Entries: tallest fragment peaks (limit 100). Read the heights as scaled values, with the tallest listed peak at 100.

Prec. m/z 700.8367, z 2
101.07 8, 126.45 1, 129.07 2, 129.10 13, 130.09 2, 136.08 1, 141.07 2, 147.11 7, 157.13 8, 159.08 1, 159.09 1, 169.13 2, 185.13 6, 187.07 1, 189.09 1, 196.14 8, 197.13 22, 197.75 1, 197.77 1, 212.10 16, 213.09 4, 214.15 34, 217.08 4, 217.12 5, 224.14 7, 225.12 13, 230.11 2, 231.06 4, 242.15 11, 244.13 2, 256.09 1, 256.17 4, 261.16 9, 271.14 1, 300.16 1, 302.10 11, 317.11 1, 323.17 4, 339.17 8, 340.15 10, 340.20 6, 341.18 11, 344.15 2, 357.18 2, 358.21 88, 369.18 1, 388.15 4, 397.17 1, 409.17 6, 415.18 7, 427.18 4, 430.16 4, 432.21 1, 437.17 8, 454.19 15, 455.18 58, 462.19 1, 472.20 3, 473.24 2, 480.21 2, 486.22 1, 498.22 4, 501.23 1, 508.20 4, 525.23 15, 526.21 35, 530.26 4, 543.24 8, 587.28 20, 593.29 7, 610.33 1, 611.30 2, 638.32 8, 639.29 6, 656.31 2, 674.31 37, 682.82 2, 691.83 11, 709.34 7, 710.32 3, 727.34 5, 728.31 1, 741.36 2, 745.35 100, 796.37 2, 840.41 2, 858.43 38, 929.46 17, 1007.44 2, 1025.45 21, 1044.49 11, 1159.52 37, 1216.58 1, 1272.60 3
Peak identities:
745.35	y8
358.21	y3
455.18	b4-NH3
858.43	y9
1159.52	y12
674.31	y7
526.21	b5-NH3
214.15	a2
1025.45	b11-H2O
587.28	y6
929.46	y10
212.10	internal PN
454.19	b4-H2O
525.23	b5-H2O
129.10	y1-H2O
225.12	b2-NH3
691.83	p-H2O++
302.10	internal DDA
1044.49	y11
341.18	y3-NH3
242.15	b2
340.15	b3-NH3
261.16	y2
339.17	b3-H2O
543.24	b5
157.13	internal AI-CO
638.32	b6-H2O
101.07	a1
224.14	b2-H2O
709.34	b7-H2O
147.11	y1
415.18	internal LDDA
639.29	b6-NH3
340.20	y3-H2O
185.13	internal AI
727.34	y8-H2O
231.06	internal DD
213.09	internal DP
256.17	internal AIA
530.26	y5
472.20	b4
1272.60	y13
473.24	y4
244.13	y2-NH3
344.15	internal LDD
130.09	y1-NH3
357.18	b3
141.07	internal AS-H2O
317.11	internal SGGD
728.31	y8-NH3
159.08	internal AS
187.07	internal DA
300.16	internal DAI
Proposed sequence: QLDDAIASGGDPNK - 0.99
Elemental formula: C57H93N17O24
Precursor error: +0.6 ppm
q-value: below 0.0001
From protein: Uncharacterized protein (SMACR_02309, A0A8S8ZVT0)
Location: 628-641
Species: Sordaria macrospora
Stretches of unproven order: none

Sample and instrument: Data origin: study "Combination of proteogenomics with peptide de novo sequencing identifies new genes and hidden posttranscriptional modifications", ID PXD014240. This sample is of Sordaria macrospora origin. Conditions of this sample: strain: R19027 (wild type); genotype: wild type; genome: PRJNA391581; material: mycelium; time: 7 days; medium: BMM liquid medium; method: trypsin digestion, pH 8. Proteins were cut into peptides with trypsin.